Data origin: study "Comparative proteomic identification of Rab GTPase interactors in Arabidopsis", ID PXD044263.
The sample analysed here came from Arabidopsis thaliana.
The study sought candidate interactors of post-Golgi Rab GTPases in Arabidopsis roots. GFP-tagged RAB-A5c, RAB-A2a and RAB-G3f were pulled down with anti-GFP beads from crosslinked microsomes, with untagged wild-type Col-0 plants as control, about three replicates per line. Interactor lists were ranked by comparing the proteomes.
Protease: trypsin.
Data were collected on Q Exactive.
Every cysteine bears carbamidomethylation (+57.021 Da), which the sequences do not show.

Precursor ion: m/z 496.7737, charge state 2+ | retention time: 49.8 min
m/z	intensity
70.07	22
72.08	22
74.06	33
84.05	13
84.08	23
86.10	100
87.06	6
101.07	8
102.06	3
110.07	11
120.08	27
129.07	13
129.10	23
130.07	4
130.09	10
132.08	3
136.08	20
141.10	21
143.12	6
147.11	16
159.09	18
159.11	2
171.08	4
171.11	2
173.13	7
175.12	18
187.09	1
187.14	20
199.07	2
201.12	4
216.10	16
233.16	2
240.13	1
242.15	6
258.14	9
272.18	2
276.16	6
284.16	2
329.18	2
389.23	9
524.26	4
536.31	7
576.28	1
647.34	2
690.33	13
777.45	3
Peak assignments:
86.10  L/I immonium
74.06  a1
120.08  F immonium
129.10  y1-H2O
84.08  K-NH3 immonium
216.10  b2
147.11  y1
84.05  E-H2O immonium
130.09  y1-NH3
389.23  y6^2
258.14  y2-H2O
101.07  Q immonium
536.31  y4
242.15  int. LQ
276.16  y2
87.06  N immonium
777.45  y6
102.06  E immonium
647.34  y5-NH3
199.07  b2-NH3
329.18  b3
Proposed sequence: TNLQFLEK
Confidence: very strong, 99%
Mods: none; Formula: C45H73N11O14; Precursor mass error: -1.0 ppm; Bonds covered: 5 of 7; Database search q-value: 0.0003; Precursor neutral mass: 991.533 Da; Residues whose order the peaks leave open: T1-N2, F5-L6